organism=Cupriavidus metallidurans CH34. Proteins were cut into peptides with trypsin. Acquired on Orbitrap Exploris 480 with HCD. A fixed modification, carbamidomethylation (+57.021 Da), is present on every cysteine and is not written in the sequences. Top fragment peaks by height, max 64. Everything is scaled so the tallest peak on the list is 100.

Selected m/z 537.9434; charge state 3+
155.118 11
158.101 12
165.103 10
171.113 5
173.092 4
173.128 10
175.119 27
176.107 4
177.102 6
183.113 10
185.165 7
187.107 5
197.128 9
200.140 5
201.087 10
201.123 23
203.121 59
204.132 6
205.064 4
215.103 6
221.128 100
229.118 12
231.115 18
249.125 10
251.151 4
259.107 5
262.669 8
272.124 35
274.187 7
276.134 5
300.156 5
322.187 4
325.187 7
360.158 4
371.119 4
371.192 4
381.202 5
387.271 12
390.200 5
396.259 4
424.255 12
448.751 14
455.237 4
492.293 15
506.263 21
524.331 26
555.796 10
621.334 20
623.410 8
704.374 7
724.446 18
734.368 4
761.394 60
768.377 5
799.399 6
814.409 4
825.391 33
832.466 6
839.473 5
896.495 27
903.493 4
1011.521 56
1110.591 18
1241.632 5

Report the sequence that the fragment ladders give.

With a charge of 3+, the precursor at m/z 537.9434 amounts to 1610.808 Da as a neutral molecule.

y series, reading in from the C-terminus, initial value water plus a proton (19.018):
y1 175.119: +156.101 = R
y2 274.187: +99.068 = V
y3 387.271: +113.084 = L/I
y4 524.331: +137.060 = H
y6 724.446: +200.115 = a gap that could be L/I + S, or T + V
y7 839.473: +115.027 = D
y8 896.495: +57.022 = G
y9 1011.521: +115.026 = D
y10 1110.591: +99.070 = V
y11 1241.632: +131.041 = M
From the last y ion up to MH+: 370.18 = a stretch that the mass alone does not identify

b series (read from the N-terminus; start 1.007, a proton):
b ion 272.124: +271.117 = a gap that could be D + R
b ion 371.192: +99.068 = V

These steps get as far as <gap 271.117>VMVDGD<gap 200.115>HLVR, leaving the gaps open. Leu and Ile weigh the same, so both are written L.

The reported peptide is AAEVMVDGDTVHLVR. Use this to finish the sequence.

The gap of 271.117 is AAE, calculated 271.117.
The gap of 200.115 is TV, calculated 200.116.
The whole peptide comes to 1610.809 Da, against 1610.808 measured.

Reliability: 0.99
Peak annotations: y1 at 175.119, y4++ at 262.669, b3 at 272.124, y2 at 274.187, internal AEV at 300.156, internal EVM at 360.158, b4 at 371.192, y3 at 387.271, y8++ at 448.751, y9++ at 506.263, y4 at 524.331, y10++ at 555.796, y6 at 724.446, y7 at 839.473, y8 at 896.495, y9 at 1011.521, y10 at 1110.591, y11 at 1241.632